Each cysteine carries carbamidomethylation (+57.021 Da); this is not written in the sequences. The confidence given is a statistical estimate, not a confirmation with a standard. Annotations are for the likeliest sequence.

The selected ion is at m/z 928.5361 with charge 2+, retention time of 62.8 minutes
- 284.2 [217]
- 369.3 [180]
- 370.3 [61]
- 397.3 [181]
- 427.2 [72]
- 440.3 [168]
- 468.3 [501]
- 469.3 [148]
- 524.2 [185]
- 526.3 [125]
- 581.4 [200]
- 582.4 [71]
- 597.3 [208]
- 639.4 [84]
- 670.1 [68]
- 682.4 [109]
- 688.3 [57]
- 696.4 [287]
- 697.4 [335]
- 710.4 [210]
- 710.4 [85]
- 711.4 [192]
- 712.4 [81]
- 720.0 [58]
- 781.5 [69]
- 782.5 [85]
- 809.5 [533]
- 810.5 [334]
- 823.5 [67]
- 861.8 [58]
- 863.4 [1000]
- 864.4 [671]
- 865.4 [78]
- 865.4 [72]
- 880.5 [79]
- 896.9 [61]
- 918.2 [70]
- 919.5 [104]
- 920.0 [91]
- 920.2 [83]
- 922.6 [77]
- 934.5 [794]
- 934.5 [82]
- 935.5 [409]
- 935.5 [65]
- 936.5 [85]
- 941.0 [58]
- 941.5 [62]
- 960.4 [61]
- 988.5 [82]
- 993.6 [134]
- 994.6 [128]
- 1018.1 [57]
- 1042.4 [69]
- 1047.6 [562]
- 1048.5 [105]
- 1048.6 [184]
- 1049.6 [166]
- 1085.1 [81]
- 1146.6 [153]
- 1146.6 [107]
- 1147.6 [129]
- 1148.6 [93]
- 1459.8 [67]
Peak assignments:
524.2  y3+
863.4  y6+
934.5  y7+
1047.6  y8+
1146.6  y9+
1459.8  y12+
284.2  b3+
397.3  b4+
468.3  b5+
581.4  b6+
710.4  b7+
809.5  b8+
922.6  b9+
993.6  b10+
369.3  a4+
440.3  a5+
682.4  a7+
781.5  a8+
919.5  prec-H2O++
469.3  b5+ isotope
582.4  b6+ isotope
810.5  b8+ isotope
864.4  y6+ isotope
1048.5  y8+ isotope
Rank 1: LGLIALQ[+0.9840]VIAPLEYWR (confidence 95%)
PTMs: deamidation on Q7
Elemental formula: C90H142N20O22
Intensity explained: 61%
Bonds covered: 9 of 15
Residues whose order the peaks leave open: L1-L3, P11-E13, Y14-R16

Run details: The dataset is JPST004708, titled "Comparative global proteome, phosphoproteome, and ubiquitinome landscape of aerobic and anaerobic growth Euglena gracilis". The sample was prepared from Euglena gracilis. Recorded for this sample: strain: NIES-48; material: cells; treatment: anaerobic (sealed, dark, no shaking, 2 days); medium: nitrogen-free modified Cramer-Myers medium pH 3.5; extract: K-epsilon-GG ubiquitin remnant peptide enrichment; method: timsTOF HT, 60 min gradient, DDA. The proteins underwent trypsin digestion. Fragments were measured at unit resolution, so match them within 0.5 m/z.